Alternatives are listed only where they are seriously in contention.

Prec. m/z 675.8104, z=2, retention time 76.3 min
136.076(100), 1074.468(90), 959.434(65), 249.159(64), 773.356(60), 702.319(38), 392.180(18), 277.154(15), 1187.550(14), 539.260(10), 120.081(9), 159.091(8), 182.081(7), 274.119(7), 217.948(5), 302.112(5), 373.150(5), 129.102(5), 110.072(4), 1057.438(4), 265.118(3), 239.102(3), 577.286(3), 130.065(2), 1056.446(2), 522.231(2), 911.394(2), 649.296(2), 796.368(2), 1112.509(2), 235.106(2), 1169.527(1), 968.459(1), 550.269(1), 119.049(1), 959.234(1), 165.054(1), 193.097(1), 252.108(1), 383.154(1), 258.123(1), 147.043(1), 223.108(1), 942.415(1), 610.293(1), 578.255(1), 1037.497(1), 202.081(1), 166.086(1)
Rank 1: YLDWAYRSGGY [almost certain, 99%]
Modifications: none; Formula: C64H83N15O18; Precursor error: +1.6 ppm; Intensity explained: 92%; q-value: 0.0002; Protein: U3 small nucleolar RNA-associated protein 6 homolog (UTP6, Q9NYH9); Residues: 480-490; Organism: Homo sapiens; Neutral mass: 1349.606 Da; Order not fixed by the main ion series: S8-G9
Annotated peaks: immonium Y (136.076) | immonium W (159.091) | y(1) (182.081) | SGG internal (202.081) | AY internal (235.106) | y(2) (239.102) | a(2) (249.159) | WA internal (258.123) | DW-CO internal (274.119) | b(2) (277.154) | DW internal (302.112) | DWA internal (373.150) | y(4) (383.154) | b(3) (392.180) | y(5)-NH3 (522.231) | y(5) (539.260) | WAYR internal (577.286) | b(4) (578.255) | b(5) (649.296) | y(6) (702.319) | y(7) (773.356) | y(8)-NH3 (942.415) | y(8) (959.434) | b(7) (968.459) | y(9)-H2O (1056.446) | y(9)-NH3 (1057.438) | y(9) (1074.468) | b(9) (1112.509) | b(10) (1169.527) | y(10) (1187.550)

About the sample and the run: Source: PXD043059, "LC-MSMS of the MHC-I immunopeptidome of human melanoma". Species: Homo sapiens. Experimental condition: extract: MHC class I immunoprecipitated peptides. Keep in mind that nobody digested this sample with a protease before measuring it. What were the spectra measured on? orbitrap.